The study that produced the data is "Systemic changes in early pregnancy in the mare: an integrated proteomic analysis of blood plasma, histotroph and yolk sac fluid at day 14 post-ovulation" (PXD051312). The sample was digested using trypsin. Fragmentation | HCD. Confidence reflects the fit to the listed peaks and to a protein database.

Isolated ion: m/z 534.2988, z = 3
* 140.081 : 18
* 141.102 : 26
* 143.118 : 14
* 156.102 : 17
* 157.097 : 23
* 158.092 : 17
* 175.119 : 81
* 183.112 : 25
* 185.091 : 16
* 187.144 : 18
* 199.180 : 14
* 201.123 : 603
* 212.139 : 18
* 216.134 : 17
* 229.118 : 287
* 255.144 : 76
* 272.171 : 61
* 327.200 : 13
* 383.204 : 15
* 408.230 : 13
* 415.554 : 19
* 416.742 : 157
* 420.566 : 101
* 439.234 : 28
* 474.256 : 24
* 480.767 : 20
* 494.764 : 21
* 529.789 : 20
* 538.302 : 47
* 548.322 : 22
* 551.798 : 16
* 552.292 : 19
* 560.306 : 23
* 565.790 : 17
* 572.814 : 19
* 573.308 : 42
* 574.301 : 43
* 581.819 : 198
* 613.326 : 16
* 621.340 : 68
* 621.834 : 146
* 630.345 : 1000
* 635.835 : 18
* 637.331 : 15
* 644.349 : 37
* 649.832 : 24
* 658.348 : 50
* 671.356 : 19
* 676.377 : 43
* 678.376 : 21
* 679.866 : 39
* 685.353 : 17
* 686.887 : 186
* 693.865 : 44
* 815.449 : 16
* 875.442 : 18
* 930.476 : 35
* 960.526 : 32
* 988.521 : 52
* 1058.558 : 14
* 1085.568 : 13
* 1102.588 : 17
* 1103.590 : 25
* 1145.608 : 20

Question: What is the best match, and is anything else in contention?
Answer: DLLPSKDRQYLPR
Match probability: 0.99

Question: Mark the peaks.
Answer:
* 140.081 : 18 ?
* 141.102 : 26 ?
* 143.118 : 14 ?
* 156.102 : 17 ?
* 157.097 : 23 internal PS-CO
* 158.092 : 17 y1-NH3
* 175.119 : 81 y1
* 183.112 : 25 ?
* 185.091 : 16 internal PS
* 187.144 : 18 ?
* 199.180 : 14 ?
* 201.123 : 603 a2
* 212.139 : 18 ?
* 216.134 : 17 internal SK
* 229.118 : 287 b2
* 255.144 : 76 y2-NH3
* 272.171 : 61 y2
* 327.200 : 13 ?
* 383.204 : 15 ?
* 408.230 : 13 y6-NH3(2+)
* 415.554 : 19 ?
* 416.742 : 157 y6(2+)
* 420.566 : 101 y10(3+)
* 439.234 : 28 ?
* 474.256 : 24 y7(2+)
* 480.767 : 20 ?
* 494.764 : 21 ?
* 529.789 : 20 y8-NH3(2+)
* 538.302 : 47 y8(2+)
* 548.322 : 22 y4
* 551.798 : 16 ?
* 552.292 : 19 ?
* 560.306 : 23 ?
* 565.790 : 17 ?
* 572.814 : 19 y9-H2O(2+)
* 573.308 : 42 y9-NH3(2+)
* 574.301 : 43 ?
* 581.819 : 198 y9(2+)
* 613.326 : 16 ?
* 621.340 : 68 y10-H2O(2+)
* 621.834 : 146 y10-NH3(2+)
* 630.345 : 1000 y10(2+)
* 635.835 : 18 ?
* 637.331 : 15 ?
* 644.349 : 37 ?
* 649.832 : 24 ?
* 658.348 : 50 ?
* 671.356 : 19 ?
* 676.377 : 43 y5
* 678.376 : 21 y11-NH3(2+)
* 679.866 : 39 ?
* 685.353 : 17 ?
* 686.887 : 186 y11(2+)
* 693.865 : 44 ?
* 815.449 : 16 y6-NH3
* 875.442 : 18 ?
* 930.476 : 35 y7-NH3
* 960.526 : 32 ?
* 988.521 : 52 ?
* 1058.558 : 14 ?
* 1085.568 : 13 ?
* 1102.588 : 17 ?
* 1103.590 : 25 ?
* 1145.608 : 20 y9-NH3